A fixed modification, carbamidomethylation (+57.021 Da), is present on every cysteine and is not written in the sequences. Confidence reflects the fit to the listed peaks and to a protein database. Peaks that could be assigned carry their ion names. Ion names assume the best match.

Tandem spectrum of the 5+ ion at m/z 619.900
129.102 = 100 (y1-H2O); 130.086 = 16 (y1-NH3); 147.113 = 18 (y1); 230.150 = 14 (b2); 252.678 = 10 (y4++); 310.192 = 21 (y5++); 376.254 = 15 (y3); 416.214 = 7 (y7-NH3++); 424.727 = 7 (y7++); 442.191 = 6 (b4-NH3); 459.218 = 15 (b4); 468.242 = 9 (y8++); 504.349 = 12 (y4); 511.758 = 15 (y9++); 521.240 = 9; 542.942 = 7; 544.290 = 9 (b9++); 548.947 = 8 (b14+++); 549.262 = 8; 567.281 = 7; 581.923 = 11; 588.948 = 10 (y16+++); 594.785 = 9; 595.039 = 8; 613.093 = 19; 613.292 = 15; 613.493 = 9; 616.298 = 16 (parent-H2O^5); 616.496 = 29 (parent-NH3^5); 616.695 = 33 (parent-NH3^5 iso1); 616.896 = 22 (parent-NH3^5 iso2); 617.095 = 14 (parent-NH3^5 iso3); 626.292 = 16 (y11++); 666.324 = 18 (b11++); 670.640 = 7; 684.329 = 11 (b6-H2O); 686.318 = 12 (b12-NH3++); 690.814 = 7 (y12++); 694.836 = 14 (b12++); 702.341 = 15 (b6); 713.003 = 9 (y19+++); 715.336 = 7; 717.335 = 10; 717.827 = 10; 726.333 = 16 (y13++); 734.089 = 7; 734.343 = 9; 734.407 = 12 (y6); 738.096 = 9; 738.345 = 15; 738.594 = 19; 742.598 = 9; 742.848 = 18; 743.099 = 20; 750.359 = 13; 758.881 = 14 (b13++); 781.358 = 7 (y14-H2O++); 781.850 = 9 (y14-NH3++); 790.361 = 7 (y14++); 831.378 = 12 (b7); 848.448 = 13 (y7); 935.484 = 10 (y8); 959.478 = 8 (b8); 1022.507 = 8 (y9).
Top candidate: KTNDKDEKKEDGKQAENDSSNDDKTKK [0.99]
Elemental formula: C123H207N39O54
Share of listed intensity explained: 71%
Protein match: Serrate RNA effector molecule homolog (SRRT, Q9BXP5)
Taxon: Homo sapiens
Precursor neutral mass: 3094.464 Da
Residues whose order the peaks leave open: K1-T2, N3-D4, K5-D6, E10-D11, N17-D18, T25-K26

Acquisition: The sample was taken from Homo sapiens. Experimental condition: clinical group: histologically normal; time: fetal; material: ovary; extract: basic reversed-phase peptide fractionation; method: basic reversed-phase fractionation, LTQ Orbitrap Elite; fraction: 21. Enzyme used for proteolysis: trypsin. The spectra were recorded with HCD fragmentation.